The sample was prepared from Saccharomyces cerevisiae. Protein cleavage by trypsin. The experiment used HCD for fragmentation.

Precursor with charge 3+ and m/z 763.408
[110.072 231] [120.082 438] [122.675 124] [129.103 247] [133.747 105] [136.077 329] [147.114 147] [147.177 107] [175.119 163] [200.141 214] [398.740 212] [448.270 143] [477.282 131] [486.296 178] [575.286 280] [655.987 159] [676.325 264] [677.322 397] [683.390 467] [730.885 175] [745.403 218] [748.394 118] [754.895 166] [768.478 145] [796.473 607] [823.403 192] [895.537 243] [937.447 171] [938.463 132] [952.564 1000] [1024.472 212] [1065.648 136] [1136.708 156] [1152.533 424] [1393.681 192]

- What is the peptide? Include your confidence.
  RAELVNLVGLAGASNFTGDQQK
Conf.: 0.99

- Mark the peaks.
  147.114	y1
575.286	y5
676.325	y6
823.403	y7
937.447	y8
1024.472	y9
1152.533	y11
1393.681	y14
683.390	b6
796.473	b7
398.740	b7(2+)
895.537	b8
448.270	b8(2+)
952.564	b9
1065.648	b10
1136.708	b11
129.103	y1-H2O
768.478	a7
120.082	imm(F)

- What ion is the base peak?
  Ion: b9. m/z: 952.564. Corresponds to the first 9 residues (RAELVNLVG), charge 1+.

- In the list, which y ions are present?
  y1, y5, y6, y7, y8, y9, y11 and y14.

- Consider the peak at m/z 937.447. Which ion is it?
  m/z 937.447 corresponds to y8, i.e. the last 8 residues (NFTGDQQK), charge 1+.